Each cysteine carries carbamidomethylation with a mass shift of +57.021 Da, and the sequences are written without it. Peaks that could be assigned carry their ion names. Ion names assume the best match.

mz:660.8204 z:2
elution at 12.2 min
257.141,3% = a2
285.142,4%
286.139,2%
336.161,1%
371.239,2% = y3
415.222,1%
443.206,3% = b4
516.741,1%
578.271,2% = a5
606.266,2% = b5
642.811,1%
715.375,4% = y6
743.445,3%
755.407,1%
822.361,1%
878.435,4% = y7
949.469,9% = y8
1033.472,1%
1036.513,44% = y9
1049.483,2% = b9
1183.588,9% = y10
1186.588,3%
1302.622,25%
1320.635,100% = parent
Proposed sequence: HFSAYSQEVPR
Chance of being right: 0.99
Monoisotopic mass: 1319.6258 Da; Bonds covered: 7 of 10; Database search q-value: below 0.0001; Residues whose order the peaks leave open: S6-E8, P10-R11

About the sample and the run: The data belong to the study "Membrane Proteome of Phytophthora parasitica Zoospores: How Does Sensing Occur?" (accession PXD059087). organism=Phytophthora nicotianae. Recorded for this sample: material: zoospore flagella membrane fraction; time: zoospore stage; medium: V8 liquid medium, then 2% water agar for 7 days, zoospores released in water; extract: membrane-enriched (Mem-PER), SDS-PAGE gel band in-gel tryptic digest. Digested with trypsin. Which instrument? timsTOF Pro.